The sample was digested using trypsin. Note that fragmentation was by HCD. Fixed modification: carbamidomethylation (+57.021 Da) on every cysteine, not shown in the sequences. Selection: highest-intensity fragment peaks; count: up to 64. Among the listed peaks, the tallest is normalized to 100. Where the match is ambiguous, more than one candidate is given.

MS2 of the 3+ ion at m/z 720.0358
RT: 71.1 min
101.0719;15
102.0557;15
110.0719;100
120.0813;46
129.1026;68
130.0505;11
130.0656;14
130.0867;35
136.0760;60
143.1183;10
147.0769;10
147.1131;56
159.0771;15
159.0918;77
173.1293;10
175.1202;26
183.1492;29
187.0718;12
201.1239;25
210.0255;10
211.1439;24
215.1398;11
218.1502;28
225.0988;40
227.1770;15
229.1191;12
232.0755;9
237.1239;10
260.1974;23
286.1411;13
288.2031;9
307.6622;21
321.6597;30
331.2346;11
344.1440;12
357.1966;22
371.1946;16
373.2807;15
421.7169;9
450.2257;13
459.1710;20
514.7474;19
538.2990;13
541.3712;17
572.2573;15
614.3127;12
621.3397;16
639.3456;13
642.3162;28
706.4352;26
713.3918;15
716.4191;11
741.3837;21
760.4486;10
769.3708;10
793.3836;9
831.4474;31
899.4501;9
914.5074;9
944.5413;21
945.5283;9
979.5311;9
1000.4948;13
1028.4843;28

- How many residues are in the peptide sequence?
  18 residues.

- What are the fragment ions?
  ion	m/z
imm(E)	102.0557
imm(H)	110.0719
y1-H2O	129.1026
y1-NH3	130.0867
imm(Y)	136.0760
y1	147.1131
internal-TG	159.0771
imm(W)	159.0918
internal-VT-CO	173.1293
internal-GE	187.0718
internal-VT	201.1239
internal-LI	227.1770
b3(2+)	229.1191
y2	260.1974
b4(2+)	286.1411
b5(2+)	321.6597
internal-LDD	344.1440
b6(2+)	371.1946
y3	373.2807
b7(2+)	421.7169
b8(2+)	450.2257
internal-DDEV	459.1710
b9(2+)	514.7474
a5	614.3127
b5	642.3162
y6	716.4191
b6	741.3837
y7	831.4474
b8	899.4501
y8	944.5413
a9	1000.4948
b9	1028.4843

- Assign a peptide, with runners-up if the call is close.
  {"HRYNAVTGEWLDDEVLIK": "confident"}

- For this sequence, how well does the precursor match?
  Calculated m/z: 720.0358; error: 0.0 ppm.

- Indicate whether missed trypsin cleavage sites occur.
  The missed-cleavage count is 1, with no cut after R2.

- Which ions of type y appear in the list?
  y1, y2, y3, y6, y7 and y8.